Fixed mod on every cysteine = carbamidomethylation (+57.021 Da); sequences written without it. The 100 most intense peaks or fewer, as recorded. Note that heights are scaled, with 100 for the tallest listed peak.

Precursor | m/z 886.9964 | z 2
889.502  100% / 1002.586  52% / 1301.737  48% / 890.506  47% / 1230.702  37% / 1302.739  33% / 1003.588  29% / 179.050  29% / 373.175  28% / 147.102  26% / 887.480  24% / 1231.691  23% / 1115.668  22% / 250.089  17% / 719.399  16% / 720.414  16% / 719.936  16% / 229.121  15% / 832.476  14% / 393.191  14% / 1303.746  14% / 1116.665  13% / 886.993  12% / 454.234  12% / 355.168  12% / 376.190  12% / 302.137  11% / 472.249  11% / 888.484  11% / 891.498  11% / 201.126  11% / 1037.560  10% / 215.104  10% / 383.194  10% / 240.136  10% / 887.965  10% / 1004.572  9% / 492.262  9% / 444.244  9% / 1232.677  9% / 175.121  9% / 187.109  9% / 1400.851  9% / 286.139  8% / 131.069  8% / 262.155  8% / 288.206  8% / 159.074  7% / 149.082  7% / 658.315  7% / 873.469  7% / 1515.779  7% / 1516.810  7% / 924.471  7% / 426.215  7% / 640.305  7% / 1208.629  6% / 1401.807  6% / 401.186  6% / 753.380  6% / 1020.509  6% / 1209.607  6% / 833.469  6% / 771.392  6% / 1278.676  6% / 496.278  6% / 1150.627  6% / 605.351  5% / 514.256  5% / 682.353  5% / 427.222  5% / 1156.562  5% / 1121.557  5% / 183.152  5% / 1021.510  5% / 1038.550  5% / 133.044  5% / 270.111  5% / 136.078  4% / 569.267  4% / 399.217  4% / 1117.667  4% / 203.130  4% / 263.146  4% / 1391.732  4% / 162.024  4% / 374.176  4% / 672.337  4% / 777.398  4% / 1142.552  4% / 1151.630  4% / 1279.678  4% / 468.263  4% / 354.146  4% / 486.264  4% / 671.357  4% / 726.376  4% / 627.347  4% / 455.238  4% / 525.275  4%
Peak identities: 889.502 y8; 1002.586 y9; 1301.737 y12; 890.506 y8 isotope; 1230.702 y11; 1302.739 y12 isotope; 1003.588 y9 isotope; 373.175 b4; 1115.668 y10; 719.399 y6; 229.121 internal DL; 832.476 y7; 393.191 y3; 1303.746 y12 2nd isotope; 1116.665 y10 isotope; 886.993 parent++; 454.234 b5-H2O; 355.168 b4-H2O; 302.137 internal SVD; 472.249 b5; 201.126 internal DL-CO; 215.104 internal VD; 240.136 b3-H2O; 492.262 y4; 175.121 y1; 187.109 internal SV; 262.155 y2; 159.074 b2; 658.315 b7; 640.305 b7-H2O; 753.380 b8-H2O; 771.392 b8; 1150.627 b12-H2O; 605.351 y5; 1117.667 y10 2nd isotope; 374.176 b4 isotope; 1151.630 b12-H2O isotope; 455.238 b5-H2O isotope; 525.275 b6-H2O
Best match: ASVDVADLIGLNLVMSR (high)
Modified residues: none
Calculated monoisotopic mass: 1771.9502 Da
Precursor mass error: +15.8 ppm
Bonds covered: 14 of 16
Neutral mass: 1771.978 Da

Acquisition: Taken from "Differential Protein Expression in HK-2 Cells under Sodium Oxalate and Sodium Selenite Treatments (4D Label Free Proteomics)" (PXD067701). The sample was prepared from Homo sapiens. Sample details: strain: HK-2; material: cells. Proteolysis: trypsin. Instrument: Q Exactive (fragmentation by HCD).